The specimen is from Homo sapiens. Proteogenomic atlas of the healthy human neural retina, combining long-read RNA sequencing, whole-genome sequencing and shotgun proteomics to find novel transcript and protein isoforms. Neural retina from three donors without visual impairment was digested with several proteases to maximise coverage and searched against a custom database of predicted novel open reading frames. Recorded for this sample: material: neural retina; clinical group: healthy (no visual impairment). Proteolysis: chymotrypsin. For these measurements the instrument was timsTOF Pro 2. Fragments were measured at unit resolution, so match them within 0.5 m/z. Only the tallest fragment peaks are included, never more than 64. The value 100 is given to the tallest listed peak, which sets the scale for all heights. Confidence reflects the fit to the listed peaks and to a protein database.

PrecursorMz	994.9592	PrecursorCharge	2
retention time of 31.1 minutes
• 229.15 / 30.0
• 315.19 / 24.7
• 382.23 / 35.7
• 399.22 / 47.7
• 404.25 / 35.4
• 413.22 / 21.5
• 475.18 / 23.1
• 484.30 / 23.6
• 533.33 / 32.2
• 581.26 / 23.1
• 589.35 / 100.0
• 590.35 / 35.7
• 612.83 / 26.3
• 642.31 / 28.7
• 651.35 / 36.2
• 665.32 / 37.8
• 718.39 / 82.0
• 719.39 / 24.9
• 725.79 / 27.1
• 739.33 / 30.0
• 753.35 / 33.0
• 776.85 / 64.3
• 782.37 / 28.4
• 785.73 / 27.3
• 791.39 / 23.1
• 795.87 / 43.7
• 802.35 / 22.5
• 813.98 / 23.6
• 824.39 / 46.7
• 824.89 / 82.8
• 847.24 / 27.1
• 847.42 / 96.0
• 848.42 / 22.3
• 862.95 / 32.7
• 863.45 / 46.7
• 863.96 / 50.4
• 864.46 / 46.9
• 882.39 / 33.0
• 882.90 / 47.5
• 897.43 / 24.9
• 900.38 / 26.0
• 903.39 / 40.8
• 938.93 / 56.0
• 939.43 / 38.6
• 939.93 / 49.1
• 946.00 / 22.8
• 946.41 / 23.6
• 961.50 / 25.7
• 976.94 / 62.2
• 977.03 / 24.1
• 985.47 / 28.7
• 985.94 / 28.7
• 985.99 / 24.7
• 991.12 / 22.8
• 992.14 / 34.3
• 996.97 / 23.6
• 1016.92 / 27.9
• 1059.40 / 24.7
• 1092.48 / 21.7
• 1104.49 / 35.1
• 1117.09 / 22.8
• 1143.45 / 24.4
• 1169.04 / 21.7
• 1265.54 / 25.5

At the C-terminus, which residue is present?
Leucine or isoleucine (L/I)

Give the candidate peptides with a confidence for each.
[+42.0106]-ALDGPEQM[+15.9949]ELEEGKAGSGL
Confidence: 99%

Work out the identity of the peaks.
589.35: y7
847.42: y9
718.39: y8
938.93: y18(2+)
399.22: b4
824.39: y16(2+)
795.87: y15(2+)
590.35: y7 13C
404.25: y5
753.35: b7
882.39: b8-H2O or y17(2+)
985.94: precursor-H2O(2+)
900.38: b8
719.39: y8 13C
315.19: y4-H2O
848.42: y9 13C

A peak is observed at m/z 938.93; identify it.
Ion y18(2+) is the peak at m/z 938.93: the last 18 residues (LDGPEQMELEEGKAGSGL), charge 2+.

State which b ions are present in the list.
b4, b7 and b8.

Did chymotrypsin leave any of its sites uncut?
No cut occurred after L2 and L10, so the count is 2.